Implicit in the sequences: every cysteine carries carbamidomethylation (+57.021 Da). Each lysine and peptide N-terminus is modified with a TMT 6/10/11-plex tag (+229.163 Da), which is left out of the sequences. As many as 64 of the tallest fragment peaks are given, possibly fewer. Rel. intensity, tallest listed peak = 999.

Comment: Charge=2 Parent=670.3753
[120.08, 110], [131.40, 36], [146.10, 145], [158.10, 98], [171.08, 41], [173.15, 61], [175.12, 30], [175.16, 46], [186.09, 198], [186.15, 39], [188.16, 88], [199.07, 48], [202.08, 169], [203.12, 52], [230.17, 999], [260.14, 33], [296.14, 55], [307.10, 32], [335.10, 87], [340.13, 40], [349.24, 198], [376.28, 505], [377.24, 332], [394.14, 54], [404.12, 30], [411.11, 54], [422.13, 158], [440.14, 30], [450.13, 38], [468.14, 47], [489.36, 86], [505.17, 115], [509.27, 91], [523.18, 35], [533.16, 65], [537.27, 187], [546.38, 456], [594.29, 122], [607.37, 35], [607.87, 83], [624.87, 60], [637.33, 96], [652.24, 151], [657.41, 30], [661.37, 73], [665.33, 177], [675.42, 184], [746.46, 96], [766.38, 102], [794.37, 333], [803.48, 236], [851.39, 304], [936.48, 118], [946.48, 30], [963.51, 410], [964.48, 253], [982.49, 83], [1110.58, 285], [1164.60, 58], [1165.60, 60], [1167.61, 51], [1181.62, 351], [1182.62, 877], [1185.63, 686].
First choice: FCGAEGIK (confidence 99%)
Molecular formula: C54[13C]8H100N12[15N]2O16S
Calculated mass: 1338.7372 Da
Intensity explained: 54%
Precursor neutral mass: 1338.736 Da
Peak identities:
- 120.08: imm F
- 230.17: cleaved tag
- 349.24: a1
- 376.28: y1
- 377.24: b1
- 489.36: y2
- 509.27: a2
- 537.27: b2
- 546.38: y3
- 594.29: b3
- 637.33: a4
- 657.41: y4-H2O
- 661.37: precursor-H2O^2
- 665.33: b4
- 675.42: y4
- 746.46: y5
- 766.38: a5
- 794.37: b5
- 803.48: y6
- 851.39: b6
- 936.48: a7
- 963.51: y7
- 964.48: b7

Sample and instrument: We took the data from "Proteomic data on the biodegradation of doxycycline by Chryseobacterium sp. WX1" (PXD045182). The sample is from Chryseobacterium sp. P567. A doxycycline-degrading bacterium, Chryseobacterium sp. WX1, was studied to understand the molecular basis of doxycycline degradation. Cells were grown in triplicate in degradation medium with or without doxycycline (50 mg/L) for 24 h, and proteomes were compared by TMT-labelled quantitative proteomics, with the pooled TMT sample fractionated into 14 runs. Recorded for this sample: strain: WX1; material: cells; time: 24 h; medium: doxycycline degradation medium. Proteins were subjected to digestion with trypsin. Fragmentation was carried out by HCD, with Orbitrap Exploris 480 as the instrument.